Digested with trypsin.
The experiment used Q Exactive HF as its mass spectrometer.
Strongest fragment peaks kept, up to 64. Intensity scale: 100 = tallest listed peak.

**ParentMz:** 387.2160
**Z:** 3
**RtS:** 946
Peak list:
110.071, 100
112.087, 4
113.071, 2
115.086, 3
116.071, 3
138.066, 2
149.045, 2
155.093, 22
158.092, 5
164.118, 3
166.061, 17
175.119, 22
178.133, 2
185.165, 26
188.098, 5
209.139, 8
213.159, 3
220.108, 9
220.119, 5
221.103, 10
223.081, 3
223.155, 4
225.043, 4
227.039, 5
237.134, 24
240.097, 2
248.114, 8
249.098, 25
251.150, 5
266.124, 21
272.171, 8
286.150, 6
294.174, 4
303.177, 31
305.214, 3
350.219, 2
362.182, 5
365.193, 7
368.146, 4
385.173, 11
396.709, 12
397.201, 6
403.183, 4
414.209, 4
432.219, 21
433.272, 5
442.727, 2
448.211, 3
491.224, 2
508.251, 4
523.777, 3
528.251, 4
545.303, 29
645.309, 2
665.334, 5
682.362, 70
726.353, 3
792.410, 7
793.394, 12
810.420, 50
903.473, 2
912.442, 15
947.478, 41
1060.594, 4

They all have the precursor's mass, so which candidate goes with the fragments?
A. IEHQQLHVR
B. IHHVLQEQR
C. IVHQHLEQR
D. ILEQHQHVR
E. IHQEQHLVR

Option: C; peptide: IVHQHLEQR.

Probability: 99%
Fragment annotation: H immonium at 110.07 | R-NH3 immonium at 112.09 | y(1)-NH3 at 158.09 | y(1) at 175.12 | a(2) at 185.17 | internal-VH-CO at 209.14 | b(2) at 213.16 | internal-HL-CO at 223.16 | internal-VH at 237.13 | internal-HL at 251.15 | internal-HQ at 266.12 | y(2)-NH3 at 286.15 | y(2) at 303.18 | b(3) at 350.22 | internal-VHQ at 365.19 | y(6)-H2O(2+) at 396.71 | y(6)-NH3(2+) at 397.20 | internal-HQH at 403.18 | y(3)-H2O at 414.21 | y(3) at 432.22 | internal-QHLE at 508.25 | y(8)(2+) at 523.78 | y(4) at 545.30 | y(5)-NH3 at 665.33 | y(5) at 682.36 | y(6)-H2O at 792.41 | y(6)-NH3 at 793.39 | y(6) at 810.42 | y(7) at 947.48